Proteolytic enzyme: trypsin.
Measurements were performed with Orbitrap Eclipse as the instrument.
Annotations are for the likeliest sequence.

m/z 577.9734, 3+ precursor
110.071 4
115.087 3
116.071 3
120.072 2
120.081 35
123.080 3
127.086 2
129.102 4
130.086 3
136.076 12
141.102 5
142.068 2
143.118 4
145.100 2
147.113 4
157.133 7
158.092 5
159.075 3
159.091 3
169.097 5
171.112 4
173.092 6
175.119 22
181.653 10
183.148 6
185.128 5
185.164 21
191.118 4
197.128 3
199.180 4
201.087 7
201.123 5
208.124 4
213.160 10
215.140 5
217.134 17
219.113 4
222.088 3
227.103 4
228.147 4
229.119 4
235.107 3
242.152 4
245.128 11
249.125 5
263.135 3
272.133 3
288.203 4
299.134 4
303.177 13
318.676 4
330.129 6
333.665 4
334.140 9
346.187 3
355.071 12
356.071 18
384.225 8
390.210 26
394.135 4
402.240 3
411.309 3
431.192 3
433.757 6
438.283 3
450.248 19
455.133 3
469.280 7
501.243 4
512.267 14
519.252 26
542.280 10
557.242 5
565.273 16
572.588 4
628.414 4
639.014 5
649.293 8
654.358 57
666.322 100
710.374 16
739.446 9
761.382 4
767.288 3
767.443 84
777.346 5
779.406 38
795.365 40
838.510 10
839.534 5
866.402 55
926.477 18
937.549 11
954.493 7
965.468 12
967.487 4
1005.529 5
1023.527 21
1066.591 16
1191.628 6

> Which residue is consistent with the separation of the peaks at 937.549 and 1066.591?
The gap comes to 129.042. The residue that fits is glutamate (E), residue mass 129.043.

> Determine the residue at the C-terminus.
R = arginine.

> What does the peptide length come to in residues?
16 amino acid residues.

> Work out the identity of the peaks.
175.119 is y_1, 303.177 is y_3, 390.210 is y_4, 519.252 is y_5, 666.322 is y_6, 333.665 is y_6++, 795.365 is y_7, 866.402 is y_8, 965.468 is y_9, 228.147 is b_2, 438.283 is b_4, 654.358 is b_6, 767.443 is b_7, 384.225 is b_7++, 433.757 is b_8++, 937.549 is b_9, 469.280 is b_9++, 1066.591 is b_10, 779.406 is b_15++, 158.092 is y_1-NH3, 501.243 is y_5-H2O, 649.293 is y_6-NH3, 318.676 is b_6-H2O++, 739.446 is a_7, 143.118 is VA-CO internal, 171.112 is VA internal, 173.092 is AE-CO internal, 201.087 is AE internal, 201.123 is IS internal, 120.081 is immonium F

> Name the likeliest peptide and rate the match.
ARPISELVAEFESGAR - very high
Probably co-isolated: LVEEAPAPFLTDFQR (3+), giving 213.160 is b_2, 450.248 is y_3, 542.280 is b_5, 565.273 is y_4, 710.374 is b_7, 926.477 is y_7, 954.493 is b_9, 1023.527 is y_8